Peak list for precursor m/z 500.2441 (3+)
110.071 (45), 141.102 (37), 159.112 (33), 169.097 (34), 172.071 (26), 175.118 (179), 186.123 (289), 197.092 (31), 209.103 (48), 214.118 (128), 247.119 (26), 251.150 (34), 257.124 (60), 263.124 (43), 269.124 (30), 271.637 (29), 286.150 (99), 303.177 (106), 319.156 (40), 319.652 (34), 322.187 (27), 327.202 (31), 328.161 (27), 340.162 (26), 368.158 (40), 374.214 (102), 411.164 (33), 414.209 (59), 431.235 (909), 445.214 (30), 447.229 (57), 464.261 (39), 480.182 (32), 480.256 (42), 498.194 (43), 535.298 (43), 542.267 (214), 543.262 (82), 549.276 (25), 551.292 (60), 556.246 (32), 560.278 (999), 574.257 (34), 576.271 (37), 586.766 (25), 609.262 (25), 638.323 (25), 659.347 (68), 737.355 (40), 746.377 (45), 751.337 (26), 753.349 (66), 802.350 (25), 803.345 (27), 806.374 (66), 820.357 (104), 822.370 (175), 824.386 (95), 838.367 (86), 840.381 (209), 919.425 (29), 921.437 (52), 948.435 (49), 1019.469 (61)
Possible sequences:
1. NVIH[+15.9949]ASDSVEGAQR (probable, 90%)
PTMs: oxidation on H4 | Monoisotopic mass: 1497.7172 Da | Bond coverage: 12 of 13 | Residues the ladder does not order: N1-V2
Fragment assignments:
* 110.071 = imm H
* 175.118 = y1
* 186.123 = a2
* 197.092 = b2-NH3
* 214.118 = b2
* 257.124 = GAQ internal
* 271.637 = y5-H2O²⁺
* 286.150 = y2-NH3
* 303.177 = y2
* 327.202 = b3
* 374.214 = y3
* 414.209 = y4-NH3
* 431.235 = y4
* 480.256 = b4
* 542.267 = y5-H2O
* 551.292 = b5
* 560.278 = y5
* 586.766 = y11²⁺
* 638.323 = b6
* 659.347 = y6
* 746.377 = y7
* 753.349 = b7
* 822.370 = b8-H2O
* 840.381 = b8
* 921.437 = b9-H2O
* 948.435 = y9
* 1019.469 = y10

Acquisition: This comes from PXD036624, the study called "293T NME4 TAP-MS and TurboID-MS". Organism of origin: Homo sapiens. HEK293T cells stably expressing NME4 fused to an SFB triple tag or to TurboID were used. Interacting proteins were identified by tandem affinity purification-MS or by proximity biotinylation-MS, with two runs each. Experimental condition: strain: HEK293T; material: cells; treatment: bait: NME4. Digestion: trypsin. The instrument in this experiment was Q Exactive HF; ions were fragmented by HCD.